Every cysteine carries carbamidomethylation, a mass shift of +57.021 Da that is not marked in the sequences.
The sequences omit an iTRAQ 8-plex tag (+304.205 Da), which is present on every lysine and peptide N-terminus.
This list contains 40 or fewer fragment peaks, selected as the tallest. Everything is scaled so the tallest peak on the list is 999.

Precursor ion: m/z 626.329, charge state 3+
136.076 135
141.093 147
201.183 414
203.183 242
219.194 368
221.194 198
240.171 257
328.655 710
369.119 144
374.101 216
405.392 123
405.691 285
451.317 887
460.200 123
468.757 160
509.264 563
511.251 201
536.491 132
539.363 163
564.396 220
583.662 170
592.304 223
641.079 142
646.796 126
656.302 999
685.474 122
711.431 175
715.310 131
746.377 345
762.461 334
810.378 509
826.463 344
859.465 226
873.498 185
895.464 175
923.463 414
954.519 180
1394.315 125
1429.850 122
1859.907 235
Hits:
- GM[+15.9949]M[+15.9949]PGIQDM[+15.9949]LK (confident, 99%)
Formula: C65[13C]14H137N19[15N]2O24S3
Calculated monoisotopic mass: 1875.9718 Da
Backbone bonds with an ion: 8 of 10
Residues whose order the peaks leave open: G1-M2, P4-G5
Fragment assignments: {"b3": 656.302, "y1": 451.317, "b2": 509.264, "b5": 810.378, "b6": 923.463, "b5-CH4SO": 746.377, "y4": 826.463, "y4-CH4SO": 762.461, "b6-CH4SO": 859.465, "b3-CH4SO": 592.304, "y2": 564.396, "internal PGIQD": 511.251, "y5": 954.519, "y3": 711.431, "a6": 895.464, "y5-H2O 2+": 468.757}

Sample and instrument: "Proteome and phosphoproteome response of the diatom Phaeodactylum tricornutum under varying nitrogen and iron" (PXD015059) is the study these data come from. Organism: Phaeodactylum tricornutum. Recorded for this sample: material: cells; fraction: fraction 2. Measurements were performed with LTQ Orbitrap Velos as the instrument.